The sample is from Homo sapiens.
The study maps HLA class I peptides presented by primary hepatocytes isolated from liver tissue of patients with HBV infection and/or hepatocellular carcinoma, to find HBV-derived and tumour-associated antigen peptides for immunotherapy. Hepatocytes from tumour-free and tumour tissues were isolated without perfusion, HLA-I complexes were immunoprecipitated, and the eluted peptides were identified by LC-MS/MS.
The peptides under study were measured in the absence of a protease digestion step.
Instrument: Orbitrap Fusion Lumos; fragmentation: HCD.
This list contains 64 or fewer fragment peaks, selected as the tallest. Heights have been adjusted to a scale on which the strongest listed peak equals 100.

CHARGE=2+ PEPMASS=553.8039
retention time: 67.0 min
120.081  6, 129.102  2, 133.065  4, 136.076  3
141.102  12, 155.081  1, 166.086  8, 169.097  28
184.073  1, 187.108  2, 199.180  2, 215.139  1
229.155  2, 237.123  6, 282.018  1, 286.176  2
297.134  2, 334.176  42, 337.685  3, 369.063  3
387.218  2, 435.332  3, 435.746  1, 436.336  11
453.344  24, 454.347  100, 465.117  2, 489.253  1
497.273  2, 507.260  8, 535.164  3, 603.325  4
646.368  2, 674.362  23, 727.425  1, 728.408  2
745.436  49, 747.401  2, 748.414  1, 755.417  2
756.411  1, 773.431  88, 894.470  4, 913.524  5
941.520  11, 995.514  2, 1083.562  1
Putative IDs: {"RPYSVAVPAF": "99%"}
Calculated monoisotopic mass: 1105.5920 Da | Mass error: +1.1 ppm | Explained intensity: 61% | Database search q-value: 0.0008 | Protein match: BAR/IMD domain-containing adapter protein 2 (BAIAP2, Q9UQB8) | Position in protein: 489-498 | Residues whose order the peaks leave open: R1-V5
Ions assigned: imm F 120.081 | imm Y 136.076 | internal PA-CO 141.102 | y1 166.086 | internal PA 169.097 | internal SV 187.108 | y2 237.123 | y3 334.176 | b6^2+ 337.685 | b7^2+ 387.218 | b8^2+ 435.746 | b5 603.325 | a6 646.368 | b6 674.362 | a7 745.436 | b7-H2O 755.417 | b7-NH3 756.411 | b7 773.431 | a9 913.524 | b9 941.520